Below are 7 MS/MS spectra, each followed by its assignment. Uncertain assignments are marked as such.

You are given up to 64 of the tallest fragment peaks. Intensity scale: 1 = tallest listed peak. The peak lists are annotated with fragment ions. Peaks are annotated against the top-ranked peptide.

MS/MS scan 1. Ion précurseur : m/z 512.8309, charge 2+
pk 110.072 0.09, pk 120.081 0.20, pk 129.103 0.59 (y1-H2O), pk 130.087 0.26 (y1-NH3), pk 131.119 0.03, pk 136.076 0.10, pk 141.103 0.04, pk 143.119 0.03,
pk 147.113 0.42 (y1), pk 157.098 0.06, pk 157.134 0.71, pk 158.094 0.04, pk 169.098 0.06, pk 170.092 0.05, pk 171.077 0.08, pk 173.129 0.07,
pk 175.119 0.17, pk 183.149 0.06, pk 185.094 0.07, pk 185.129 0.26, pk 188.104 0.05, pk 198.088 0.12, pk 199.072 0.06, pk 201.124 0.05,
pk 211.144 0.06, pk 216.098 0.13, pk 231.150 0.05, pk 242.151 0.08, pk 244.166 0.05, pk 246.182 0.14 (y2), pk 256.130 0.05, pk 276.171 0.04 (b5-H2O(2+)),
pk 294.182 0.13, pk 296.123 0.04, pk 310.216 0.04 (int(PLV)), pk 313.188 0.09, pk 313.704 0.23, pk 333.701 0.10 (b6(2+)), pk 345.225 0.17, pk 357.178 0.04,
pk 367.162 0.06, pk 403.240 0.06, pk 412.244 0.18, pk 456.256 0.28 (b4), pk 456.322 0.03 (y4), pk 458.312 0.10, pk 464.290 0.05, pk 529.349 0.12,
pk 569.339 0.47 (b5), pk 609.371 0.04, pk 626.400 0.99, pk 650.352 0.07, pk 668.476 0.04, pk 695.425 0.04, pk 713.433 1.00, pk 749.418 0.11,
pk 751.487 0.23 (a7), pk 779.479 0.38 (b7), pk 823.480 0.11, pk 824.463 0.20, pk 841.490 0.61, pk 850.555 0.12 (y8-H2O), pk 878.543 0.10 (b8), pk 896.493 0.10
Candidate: RALDIPLVK (moderate)

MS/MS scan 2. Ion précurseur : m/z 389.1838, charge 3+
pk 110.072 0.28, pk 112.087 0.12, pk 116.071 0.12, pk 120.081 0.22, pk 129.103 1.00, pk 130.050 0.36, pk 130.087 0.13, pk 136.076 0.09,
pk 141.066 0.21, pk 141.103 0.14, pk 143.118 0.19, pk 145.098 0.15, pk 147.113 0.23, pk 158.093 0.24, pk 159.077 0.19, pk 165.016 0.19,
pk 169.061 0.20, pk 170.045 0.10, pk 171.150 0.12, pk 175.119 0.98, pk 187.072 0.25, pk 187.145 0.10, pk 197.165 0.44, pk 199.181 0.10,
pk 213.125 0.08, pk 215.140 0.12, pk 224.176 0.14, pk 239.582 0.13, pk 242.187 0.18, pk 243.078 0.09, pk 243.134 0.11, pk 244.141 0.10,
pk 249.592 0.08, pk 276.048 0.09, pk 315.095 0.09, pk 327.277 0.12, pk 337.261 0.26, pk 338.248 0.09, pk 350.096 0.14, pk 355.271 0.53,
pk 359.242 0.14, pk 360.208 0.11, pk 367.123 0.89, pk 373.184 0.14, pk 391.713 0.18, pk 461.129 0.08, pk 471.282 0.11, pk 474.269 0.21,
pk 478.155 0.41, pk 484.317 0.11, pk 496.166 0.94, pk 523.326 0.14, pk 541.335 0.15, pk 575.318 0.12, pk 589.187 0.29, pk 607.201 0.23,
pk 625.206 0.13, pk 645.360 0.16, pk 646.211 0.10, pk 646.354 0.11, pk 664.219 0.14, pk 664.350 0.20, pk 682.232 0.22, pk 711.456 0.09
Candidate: not identified

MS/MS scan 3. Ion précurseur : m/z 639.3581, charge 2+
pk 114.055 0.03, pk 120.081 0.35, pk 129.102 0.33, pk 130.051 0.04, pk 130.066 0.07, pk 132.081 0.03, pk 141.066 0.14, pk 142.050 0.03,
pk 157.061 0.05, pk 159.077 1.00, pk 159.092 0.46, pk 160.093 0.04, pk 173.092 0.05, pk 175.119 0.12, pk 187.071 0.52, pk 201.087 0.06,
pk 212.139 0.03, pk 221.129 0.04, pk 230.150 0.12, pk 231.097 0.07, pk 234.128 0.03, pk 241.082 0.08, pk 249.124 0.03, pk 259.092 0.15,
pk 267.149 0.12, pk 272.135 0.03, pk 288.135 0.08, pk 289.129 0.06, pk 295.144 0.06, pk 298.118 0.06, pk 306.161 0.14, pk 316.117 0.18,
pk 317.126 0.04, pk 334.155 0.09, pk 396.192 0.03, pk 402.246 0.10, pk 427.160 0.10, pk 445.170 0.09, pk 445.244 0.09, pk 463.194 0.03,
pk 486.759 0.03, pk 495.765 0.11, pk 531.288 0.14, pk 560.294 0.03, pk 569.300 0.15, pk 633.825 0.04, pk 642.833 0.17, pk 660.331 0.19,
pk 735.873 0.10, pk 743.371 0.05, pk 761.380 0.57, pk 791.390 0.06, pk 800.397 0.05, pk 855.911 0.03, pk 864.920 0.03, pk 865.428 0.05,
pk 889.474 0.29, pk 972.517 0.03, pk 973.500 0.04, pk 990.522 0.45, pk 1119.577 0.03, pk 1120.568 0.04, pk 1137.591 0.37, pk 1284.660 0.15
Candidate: unidentified

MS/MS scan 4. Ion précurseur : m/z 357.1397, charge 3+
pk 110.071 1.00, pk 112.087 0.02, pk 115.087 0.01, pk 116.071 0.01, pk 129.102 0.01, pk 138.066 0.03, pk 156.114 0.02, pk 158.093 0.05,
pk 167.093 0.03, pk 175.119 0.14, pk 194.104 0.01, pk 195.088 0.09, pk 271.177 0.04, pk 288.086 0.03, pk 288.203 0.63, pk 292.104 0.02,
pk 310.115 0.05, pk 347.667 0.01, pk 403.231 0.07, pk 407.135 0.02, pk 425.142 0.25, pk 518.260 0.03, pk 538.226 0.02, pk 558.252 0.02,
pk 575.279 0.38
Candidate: unassigned

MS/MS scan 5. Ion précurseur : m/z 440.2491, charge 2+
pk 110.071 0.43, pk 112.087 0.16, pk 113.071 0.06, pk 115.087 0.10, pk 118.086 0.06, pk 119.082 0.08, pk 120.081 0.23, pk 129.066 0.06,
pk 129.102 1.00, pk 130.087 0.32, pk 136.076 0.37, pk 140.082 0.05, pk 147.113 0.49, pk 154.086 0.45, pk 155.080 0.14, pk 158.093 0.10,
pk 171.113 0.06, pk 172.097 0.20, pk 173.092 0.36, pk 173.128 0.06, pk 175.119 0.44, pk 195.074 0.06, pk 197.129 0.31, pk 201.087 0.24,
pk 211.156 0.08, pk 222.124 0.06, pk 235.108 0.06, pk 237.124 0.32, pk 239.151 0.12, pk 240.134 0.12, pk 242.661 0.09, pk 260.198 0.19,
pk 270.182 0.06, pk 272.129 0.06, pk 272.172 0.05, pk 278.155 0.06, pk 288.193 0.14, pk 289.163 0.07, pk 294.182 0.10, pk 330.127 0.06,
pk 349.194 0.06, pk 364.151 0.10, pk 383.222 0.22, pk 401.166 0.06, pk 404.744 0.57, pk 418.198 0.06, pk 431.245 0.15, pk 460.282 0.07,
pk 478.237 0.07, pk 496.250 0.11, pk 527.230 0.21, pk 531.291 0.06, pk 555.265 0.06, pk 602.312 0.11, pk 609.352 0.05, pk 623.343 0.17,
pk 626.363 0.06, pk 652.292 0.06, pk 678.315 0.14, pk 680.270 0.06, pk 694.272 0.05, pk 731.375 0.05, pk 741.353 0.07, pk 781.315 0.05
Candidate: not identified

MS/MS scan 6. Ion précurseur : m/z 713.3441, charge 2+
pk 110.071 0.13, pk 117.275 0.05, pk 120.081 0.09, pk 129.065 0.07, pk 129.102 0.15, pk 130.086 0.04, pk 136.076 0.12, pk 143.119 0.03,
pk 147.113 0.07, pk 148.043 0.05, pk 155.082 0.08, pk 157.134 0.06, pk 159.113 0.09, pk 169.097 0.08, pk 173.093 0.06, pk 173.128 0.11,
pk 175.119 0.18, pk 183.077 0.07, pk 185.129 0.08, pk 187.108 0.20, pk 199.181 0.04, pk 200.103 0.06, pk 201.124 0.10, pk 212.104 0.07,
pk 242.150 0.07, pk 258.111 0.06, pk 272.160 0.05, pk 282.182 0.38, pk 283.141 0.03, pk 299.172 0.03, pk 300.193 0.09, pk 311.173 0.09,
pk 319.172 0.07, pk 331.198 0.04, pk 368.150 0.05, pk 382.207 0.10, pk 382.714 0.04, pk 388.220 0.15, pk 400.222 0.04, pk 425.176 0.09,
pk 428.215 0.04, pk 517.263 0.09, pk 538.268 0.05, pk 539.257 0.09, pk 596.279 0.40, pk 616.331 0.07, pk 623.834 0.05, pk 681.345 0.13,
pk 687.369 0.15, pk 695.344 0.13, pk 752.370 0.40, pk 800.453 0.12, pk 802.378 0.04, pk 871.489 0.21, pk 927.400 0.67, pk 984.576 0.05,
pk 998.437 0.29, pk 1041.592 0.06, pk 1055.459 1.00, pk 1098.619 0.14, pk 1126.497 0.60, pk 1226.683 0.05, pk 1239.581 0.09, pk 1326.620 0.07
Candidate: no peptide assigned

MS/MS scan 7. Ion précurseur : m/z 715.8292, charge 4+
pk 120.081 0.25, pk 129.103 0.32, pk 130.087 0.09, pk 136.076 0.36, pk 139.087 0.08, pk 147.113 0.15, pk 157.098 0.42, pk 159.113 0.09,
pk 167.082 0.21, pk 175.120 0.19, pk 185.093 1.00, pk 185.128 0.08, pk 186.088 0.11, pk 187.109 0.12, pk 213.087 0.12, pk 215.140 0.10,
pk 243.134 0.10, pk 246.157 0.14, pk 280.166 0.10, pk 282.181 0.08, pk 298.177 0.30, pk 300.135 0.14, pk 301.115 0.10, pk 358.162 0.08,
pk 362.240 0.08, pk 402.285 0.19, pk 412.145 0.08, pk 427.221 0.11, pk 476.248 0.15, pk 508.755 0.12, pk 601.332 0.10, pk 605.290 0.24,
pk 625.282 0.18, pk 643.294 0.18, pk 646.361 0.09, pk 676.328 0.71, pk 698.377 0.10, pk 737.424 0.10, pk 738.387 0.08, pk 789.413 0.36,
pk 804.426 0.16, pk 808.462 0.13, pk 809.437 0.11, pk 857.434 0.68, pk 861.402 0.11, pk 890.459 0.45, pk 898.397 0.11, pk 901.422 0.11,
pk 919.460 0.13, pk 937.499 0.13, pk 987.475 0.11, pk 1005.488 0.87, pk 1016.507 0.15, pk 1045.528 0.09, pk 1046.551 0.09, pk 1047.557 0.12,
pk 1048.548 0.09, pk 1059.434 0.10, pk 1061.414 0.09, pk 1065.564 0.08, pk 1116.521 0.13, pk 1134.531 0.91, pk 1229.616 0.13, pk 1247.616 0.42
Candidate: no peptide assigned

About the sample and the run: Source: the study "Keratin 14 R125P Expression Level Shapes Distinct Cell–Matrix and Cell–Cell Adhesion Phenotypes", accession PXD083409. The specimen is from Homo sapiens. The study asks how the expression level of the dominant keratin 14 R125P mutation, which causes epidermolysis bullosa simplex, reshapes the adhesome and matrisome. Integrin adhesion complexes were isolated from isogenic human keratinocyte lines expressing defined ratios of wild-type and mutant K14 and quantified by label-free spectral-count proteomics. Cleavage enzyme: trypsin. Which instrument? Q Exactive HF.